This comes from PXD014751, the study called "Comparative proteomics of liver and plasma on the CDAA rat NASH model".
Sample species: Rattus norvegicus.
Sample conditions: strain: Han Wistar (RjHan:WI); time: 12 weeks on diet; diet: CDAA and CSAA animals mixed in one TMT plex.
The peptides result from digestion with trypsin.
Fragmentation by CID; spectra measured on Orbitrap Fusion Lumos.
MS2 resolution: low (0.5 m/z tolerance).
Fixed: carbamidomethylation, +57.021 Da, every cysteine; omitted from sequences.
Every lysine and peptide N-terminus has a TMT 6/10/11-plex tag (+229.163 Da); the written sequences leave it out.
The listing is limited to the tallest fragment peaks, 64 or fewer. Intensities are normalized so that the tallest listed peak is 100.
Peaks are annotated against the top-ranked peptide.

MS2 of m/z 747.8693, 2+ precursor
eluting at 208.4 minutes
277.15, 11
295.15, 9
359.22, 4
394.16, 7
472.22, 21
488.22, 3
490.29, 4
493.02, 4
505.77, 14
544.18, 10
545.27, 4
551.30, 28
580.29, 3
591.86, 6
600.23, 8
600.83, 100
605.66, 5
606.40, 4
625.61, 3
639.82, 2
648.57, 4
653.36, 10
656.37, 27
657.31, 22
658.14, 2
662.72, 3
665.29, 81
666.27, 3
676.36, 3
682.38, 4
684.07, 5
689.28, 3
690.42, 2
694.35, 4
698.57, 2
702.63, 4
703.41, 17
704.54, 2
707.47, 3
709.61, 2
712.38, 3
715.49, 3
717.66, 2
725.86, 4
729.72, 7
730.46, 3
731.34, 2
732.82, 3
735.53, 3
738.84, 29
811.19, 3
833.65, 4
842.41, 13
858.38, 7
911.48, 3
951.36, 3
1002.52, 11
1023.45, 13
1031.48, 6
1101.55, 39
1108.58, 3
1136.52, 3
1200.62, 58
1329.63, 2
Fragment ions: 277.15 is y2-H2O, 295.15 is y2, 359.22 is b1, 394.16 is y3, 472.22 is b2, 551.30 is b3-H2O, 653.36 is y5, 656.37 is a4, 738.84 is parent-H2O^2, 842.41 is b6, 1002.52 is b7, 1023.45 is y9, 1101.55 is b8, 1136.52 is y10, 1200.62 is b9, 1329.63 is b10
Putative peptide: ELPDGTCVVEF - secure
Mods: only the fixed ones | Chemical formula: C63[13C]4H104N13[15N]O22S | Theoretical neutral mass: 1493.7275 Da | Explained intensity: 42% | Bond coverage: 7 of 10 | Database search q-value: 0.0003 | Precursor neutral mass: 1493.724 Da | Specificity: one end was not made by the enzyme | Order taken from the database: P3-T6